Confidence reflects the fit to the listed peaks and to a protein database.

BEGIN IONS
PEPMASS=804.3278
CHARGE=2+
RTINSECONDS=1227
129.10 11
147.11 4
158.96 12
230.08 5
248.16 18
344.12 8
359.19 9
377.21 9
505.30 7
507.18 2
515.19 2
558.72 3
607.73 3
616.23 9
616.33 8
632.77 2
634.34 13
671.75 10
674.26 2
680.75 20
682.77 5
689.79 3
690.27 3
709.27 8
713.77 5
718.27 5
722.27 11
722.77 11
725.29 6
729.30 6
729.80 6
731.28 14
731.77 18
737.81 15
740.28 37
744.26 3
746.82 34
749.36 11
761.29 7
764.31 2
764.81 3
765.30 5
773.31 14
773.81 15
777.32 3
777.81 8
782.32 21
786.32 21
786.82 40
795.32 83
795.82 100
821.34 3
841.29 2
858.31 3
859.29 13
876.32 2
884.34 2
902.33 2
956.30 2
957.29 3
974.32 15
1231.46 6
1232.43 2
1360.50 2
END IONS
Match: DNNYAKDDEKETK with a calcium ion in place of two protons (+37.947 Da) (unlocalised)
Confidence: 90%
Close rivals: none
Explained peaks: 147.11 [y1], 248.16 [y2], 377.21 [y3], 505.30 [y4], 634.34 [y5], 749.36 [y6], 902.33 [y7], 632.77 [y10(2+)], 689.79 [y11(2+)], 746.82 [y12(2+)], 230.08 [b2], 344.12 [b3], 507.18 [b4], 859.29 [b7], 974.32 [b8], 1231.46 [b10], 616.23 [b10(2+)], 1360.50 [b11], 680.75 [b11(2+)], 731.28 [b12(2+)], 129.10 [y1-18], 359.19 [y3-18], 616.33 [y5-18], 884.34 [y7-18], 737.81 [y12-18(2+)], 841.29 [b7-18], 956.30 [b8-18], 957.29 [b8-17], 607.73 [b10-17(2+)], 671.75 [b11-18(2+)], 722.27 [b12-18(2+)], 722.77 [b12-17(2+)], 795.32 [parent-18(2+)], 795.82 [parent-17(2+)], 731.77 [b12(2+) M+1]

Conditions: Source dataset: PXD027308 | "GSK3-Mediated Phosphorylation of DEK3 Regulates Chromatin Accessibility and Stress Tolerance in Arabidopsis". Species sampled: Arabidopsis thaliana. Conditions of this sample: material: seedling nuclei; time: 10 days old; genotype: DEK3 T313A-GFP (phospho-null); treatment: GFP immunoprecipitation; extract: anti-GFP pull-down of cross-linked nuclear extract. Digestion was done with trypsin. Fragmentation by HCD; spectra measured on Q Exactive.